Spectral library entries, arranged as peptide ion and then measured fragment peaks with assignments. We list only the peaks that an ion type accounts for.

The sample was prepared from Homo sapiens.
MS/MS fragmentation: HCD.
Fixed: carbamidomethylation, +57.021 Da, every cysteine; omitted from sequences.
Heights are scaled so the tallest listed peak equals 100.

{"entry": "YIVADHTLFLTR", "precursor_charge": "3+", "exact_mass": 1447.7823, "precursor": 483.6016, "msms": [[110.072, 5, "Imm-H"], [120.081, 2, "Imm-F"], [136.076, 56, "Imm-Y"], [143.118, 4, "VA-CO internal"], [171.113, 3, "VA internal"], [175.119, 6, "y1"], [185.165, 3, "IV-CO internal"], [213.160, 2, "IV internal"], [225.098, 2, "DH-CO internal"], [239.114, 2, "HT internal"], [249.160, 100, "a2"], [253.093, 6, "DH internal"], [276.167, 4, "y2"], [277.155, 20, "b2"], [286.140, 2, "VAD internal"], [324.130, 2, "ADH internal"], [336.131, 1, "DHT-H2O internal"], [354.141, 1, "DHT internal"], [376.223, 1, "b3"], [389.251, 7, "y3"], [423.198, 6, "VADH internal"], [425.176, 1, "ADHT internal"], [435.253, 11, "y7-H2O²⁺"], [444.259, 9, "y7²⁺"], [492.767, 7, "y8-H2O²⁺"], [501.772, 8, "y8²⁺"], [528.286, 8, "y9-H2O²⁺"], [536.320, 19, "y4"], [537.289, 11, "y9²⁺"], [577.820, 23, "y10-H2O²⁺"], [586.825, 49, "y10²⁺"], [634.362, 1, "y11-H2O²⁺"], [643.367, 5, "y11²⁺"], [649.403, 19, "y5"], [732.441, 2, "y6-H2O"], [750.451, 24, "y6"], [869.495, 2, "y7-H2O"], [887.511, 5, "y7"], [1002.536, 4, "y8"], [1073.575, 2, "y9"]]}
Reliability: near certain

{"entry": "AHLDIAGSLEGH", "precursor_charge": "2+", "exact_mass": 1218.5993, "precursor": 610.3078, "msms": [[102.055, 3, "Imm-E"], [110.072, 34, "Imm-H"], [156.077, 41, "y1"], [181.109, 18, "a2"], [195.088, 4, "y2-H2O"], [201.124, 3, "SL internal"], [209.104, 100, "b2"], [213.098, 32, "y2"], [223.156, 3, "HL-CO internal"], [229.119, 2, "LD internal"], [251.151, 3, "HL internal"], [304.178, 3, "b3-H2O"], [322.188, 24, "b3"], [324.131, 5, "y3-H2O"], [342.141, 13, "y3"], [366.178, 3, "HLD internal"], [437.215, 19, "b4"], [455.225, 6, "y4"], [479.262, 2, "HLDI internal"], [522.304, 5, "a5"], [542.256, 5, "y5"], [550.298, 8, "b5"], [565.786, 2, "y11-H2O²⁺"], [574.789, 12, "y11²⁺"], [581.269, 2, "y6-H2O"], [599.279, 13, "y6"], [621.337, 5, "b6"], [652.309, 3, "y7-H2O"], [670.317, 16, "y7"], [678.357, 2, "b7"], [747.379, 3, "b8-H2O"], [765.390, 5, "b8"], [783.401, 9, "y8"], [880.418, 3, "y9-H2O"], [898.429, 22, "y9"], [993.502, 6, "y10-H2O"], [1007.518, 3, "b10"], [1011.512, 28, "y10"], [1064.547, 3, "b11"]]}
Reliability: near certain

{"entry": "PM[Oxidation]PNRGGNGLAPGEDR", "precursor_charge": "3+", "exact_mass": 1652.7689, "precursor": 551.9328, "msms": [[175.120, 12, "y1"], [181.098, 10, "b2-CH4SO"], [217.101, 4, "a2"], [245.096, 26, "b2"], [284.124, 1, "PGE internal"], [287.135, 15, "y5²⁺"], [290.146, 9, "y2"], [322.654, 2, "y6²⁺"], [399.150, 1, "PGED internal"], [449.204, 6, "b9²⁺"], [476.211, 5, "y4"], [505.748, 3, "b10²⁺"], [530.600, 6, "parent-CH4SO³⁺"], [541.271, 5, "b11²⁺"], [546.261, 3, "parent-NH3³⁺"], [556.239, 3, "y5-NH3"], [573.265, 32, "y5"], [644.304, 11, "y6"], [696.343, 3, "y14-H2O²⁺"], [696.838, 9, "y14-NH3²⁺"], [705.350, 100, "y14²⁺"], [746.869, 8, "y15-CH4SO²⁺"], [778.868, 7, "y15²⁺"], [814.406, 1, "y8"], [833.403, 1, "b9-CH4SO"], [897.402, 3, "b9"], [1017.531, 1, "b11-CH4SO"], [1042.496, 1, "y11"]]}
Reliability: near certain